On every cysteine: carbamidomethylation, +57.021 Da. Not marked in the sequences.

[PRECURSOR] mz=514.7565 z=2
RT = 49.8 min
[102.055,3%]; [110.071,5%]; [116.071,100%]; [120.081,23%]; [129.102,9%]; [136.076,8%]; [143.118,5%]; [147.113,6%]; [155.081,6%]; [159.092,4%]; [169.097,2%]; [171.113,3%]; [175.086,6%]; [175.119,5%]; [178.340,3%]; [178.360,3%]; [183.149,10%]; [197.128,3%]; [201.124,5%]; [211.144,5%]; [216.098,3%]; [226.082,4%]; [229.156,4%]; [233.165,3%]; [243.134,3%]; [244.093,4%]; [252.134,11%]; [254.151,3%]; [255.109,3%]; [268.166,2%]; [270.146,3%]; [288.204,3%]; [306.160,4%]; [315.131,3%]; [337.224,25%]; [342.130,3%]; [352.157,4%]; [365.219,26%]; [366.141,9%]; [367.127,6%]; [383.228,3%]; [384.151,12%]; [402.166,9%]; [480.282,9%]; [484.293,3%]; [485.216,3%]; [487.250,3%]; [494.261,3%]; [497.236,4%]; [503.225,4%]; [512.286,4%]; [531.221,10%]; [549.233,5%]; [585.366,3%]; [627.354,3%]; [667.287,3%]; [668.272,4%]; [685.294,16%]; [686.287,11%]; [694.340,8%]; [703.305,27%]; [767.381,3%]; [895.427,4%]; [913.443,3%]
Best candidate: ENGTFPGPLP
Match probability: 99%
Calculated mass: 1027.4975 Da; Share of listed intensity explained: 61%; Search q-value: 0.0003; Neutral mass: 1027.498 Da
Peak assignments: y1 at 116.071, b7 at 703.305, y4-H2O at 365.219, immonium F at 120.081, b7-H2O at 685.294, b4-H2O at 384.151, b7-NH3 at 686.287, internal PGP at 252.134, b5-H2O at 531.221, b4 at 402.166, y5 at 480.282, internal PG at 155.081, y2-H2O at 211.144, b5 at 549.233, b2 at 244.093, b2-H2O at 226.082, b9-H2O at 895.427, y2 at 229.156, y6 at 627.354, a1 at 102.055, a2 at 216.098, b9 at 913.443, y4 at 383.228, internal GPL at 268.166

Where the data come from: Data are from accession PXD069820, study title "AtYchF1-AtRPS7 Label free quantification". In terms of species, the sample is from Arabidopsis thaliana. Recorded for this sample: material: whole seedlings; time: 11 days old. The enzyme used for digestion was trypsin. Peptides were fragmented with HCD and the spectra were recorded on Orbitrap Fusion Lumos.